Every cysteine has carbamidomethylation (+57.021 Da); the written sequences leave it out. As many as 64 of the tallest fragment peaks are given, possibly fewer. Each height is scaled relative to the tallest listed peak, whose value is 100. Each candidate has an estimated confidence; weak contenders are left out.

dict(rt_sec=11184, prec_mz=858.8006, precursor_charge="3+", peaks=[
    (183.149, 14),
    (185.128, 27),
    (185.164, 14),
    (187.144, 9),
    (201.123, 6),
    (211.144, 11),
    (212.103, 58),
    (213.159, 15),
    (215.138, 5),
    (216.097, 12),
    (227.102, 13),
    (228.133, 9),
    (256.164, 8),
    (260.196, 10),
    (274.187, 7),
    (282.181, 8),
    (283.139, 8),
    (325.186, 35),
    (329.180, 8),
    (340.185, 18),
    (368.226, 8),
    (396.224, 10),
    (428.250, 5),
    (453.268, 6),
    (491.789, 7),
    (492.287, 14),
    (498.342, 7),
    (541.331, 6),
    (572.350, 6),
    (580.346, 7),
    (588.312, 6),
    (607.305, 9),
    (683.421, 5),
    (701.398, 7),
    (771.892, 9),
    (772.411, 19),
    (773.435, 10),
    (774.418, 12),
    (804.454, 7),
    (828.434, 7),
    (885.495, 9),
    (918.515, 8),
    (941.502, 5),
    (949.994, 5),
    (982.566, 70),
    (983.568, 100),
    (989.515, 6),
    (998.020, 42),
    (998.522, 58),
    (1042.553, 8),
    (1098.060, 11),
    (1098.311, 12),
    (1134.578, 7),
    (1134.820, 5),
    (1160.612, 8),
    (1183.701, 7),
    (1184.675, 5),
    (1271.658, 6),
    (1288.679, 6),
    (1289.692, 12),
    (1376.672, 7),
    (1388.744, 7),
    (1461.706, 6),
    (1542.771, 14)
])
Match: AIAPNLPELIGGSADLTHSNLTELK
Confidence: 90%
Could also be: -
Modifications: none
Theoretical neutral mass: 2573.3701 Da
Error: +3.8 ppm
Share of listed intensity explained: 24%
Bonds covered: 9 of 24
Precursor neutral mass: 2573.380 Da
Ion assignments:
260.196	y2
804.454	y7
941.502	y8
1042.553	y9
1542.771	y15
771.892	y15^2
828.434	y16^2
998.020	y19^2
185.128	b2
256.164	b3
580.346	b6
989.515	y19-17^2
998.522	y19^2 iso1

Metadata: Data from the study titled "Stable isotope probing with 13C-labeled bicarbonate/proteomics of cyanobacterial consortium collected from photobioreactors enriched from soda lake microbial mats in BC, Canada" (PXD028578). The peptides result from digestion with trypsin. Instrument = Q Exactive; fragmentation = HCD.